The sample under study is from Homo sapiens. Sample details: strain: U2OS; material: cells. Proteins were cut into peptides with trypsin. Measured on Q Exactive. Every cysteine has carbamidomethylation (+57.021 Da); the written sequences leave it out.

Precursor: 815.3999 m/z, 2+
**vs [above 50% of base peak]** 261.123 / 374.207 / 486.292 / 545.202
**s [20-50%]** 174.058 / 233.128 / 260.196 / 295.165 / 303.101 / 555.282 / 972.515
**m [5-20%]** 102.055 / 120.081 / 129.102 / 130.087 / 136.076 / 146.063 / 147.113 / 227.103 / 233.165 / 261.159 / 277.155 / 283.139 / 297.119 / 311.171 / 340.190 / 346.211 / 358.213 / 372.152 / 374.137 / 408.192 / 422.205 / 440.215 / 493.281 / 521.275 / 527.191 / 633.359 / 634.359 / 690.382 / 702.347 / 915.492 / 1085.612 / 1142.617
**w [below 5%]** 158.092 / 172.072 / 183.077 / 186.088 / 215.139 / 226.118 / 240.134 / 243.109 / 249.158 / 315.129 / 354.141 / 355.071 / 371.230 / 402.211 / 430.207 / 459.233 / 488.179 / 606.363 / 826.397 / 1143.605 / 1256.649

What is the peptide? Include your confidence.
* [Acetyl]-MEANGLGPQGFPELK (confidence 0.99)

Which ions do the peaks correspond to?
{"147.113": "y1", "260.196": "y2", "486.292": "y4", "633.359": "y5", "690.382": "y6", "915.492": "y8", "972.515": "y9", "1142.617": "y11", "174.058": "b1", "303.101": "b2", "374.137": "b3", "488.179": "b4", "545.202": "b5", "129.102": "y1-H2O", "130.087": "y1-NH3", "371.230": "y3-H2O", "527.191": "b5-H2O", "146.063": "a1", "158.092": "internal-AN-CO", "172.072": "internal-NG", "186.088": "internal-AN", "226.118": "internal-PQ", "227.103": "internal-PE", "243.109": "internal-ANG", "283.139": "internal-GPQ", "297.119": "internal-EAN-H2O", "315.129": "internal-EAN", "372.152": "internal-EANG", "430.207": "internal-PQGF", "102.055": "imm E", "120.081": "imm F"}

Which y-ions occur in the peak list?
y1, y2, y4, y5, y6, y8, y9 and y11.

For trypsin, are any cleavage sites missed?
Zero missed sites.